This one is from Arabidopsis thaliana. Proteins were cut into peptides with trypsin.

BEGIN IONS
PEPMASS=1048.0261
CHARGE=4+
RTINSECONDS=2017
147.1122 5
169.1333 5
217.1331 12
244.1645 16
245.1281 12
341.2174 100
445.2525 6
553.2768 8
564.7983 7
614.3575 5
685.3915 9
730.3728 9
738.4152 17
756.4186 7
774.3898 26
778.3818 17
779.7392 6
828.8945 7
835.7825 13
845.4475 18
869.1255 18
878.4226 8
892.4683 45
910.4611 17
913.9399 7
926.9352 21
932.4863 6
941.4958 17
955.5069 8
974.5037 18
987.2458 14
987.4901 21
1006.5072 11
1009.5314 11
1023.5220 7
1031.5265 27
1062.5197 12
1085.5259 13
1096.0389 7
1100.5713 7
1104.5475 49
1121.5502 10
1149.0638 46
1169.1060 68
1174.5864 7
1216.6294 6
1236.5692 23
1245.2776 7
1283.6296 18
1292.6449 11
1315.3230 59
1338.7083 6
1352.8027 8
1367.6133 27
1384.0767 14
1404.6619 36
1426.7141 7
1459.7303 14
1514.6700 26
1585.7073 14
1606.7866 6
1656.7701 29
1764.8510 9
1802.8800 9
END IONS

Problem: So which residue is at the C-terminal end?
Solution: That is lysine (K).

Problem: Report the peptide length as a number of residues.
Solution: Length: 40 residues.

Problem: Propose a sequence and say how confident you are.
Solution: {"FPPPNPQPVGPPYAFGTKPPLHPVAAFMDDSYAASSVPPK": 0.99}

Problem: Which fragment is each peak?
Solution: 147.1122 -> y_1 | 217.1331 -> a_2 | 244.1645 -> y_2 | 245.1281 -> b_2 | 341.2174 -> y_3 | 445.2525 -> PPLH internal | 553.2768 -> b_5 | 614.3575 -> y_6 | 685.3915 -> y_7 | 738.4152 -> y_8-H2O | 756.4186 -> y_8 | 778.3818 -> b_7 | 779.7392 -> b_22+++ | 828.8945 -> y_16++ | 878.4226 -> y_17++ | 892.4683 -> b_26+++ | 926.9352 -> y_18++ | 941.4958 -> b_27+++ | 974.5037 -> b_9 | 1006.5072 -> y_10 | 1023.5220 -> b_29+++ | 1031.5265 -> b_10 | 1100.5713 -> b_21++ | 1121.5502 -> y_11 | 1149.0638 -> y_22++ | 1169.1060 -> b_22++ | 1236.5692 -> y_12 | 1283.6296 -> b_37+++ | 1367.6133 -> y_13 | 1459.7303 -> b_14 | 1514.6700 -> y_14 | 1585.7073 -> y_15 | 1606.7866 -> b_15 | 1656.7701 -> y_16 | 1764.8510 -> b_17

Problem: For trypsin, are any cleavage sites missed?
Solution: Zero.

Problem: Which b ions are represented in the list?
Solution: b2, b5, b7, b9, b10, b14, b15, b17, b21, b22, b26, b27, b29 and b37.

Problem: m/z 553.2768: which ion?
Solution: Peak at m/z 553.2768, assigned b_5: the first 5 residues (FPPPN), charge 1+.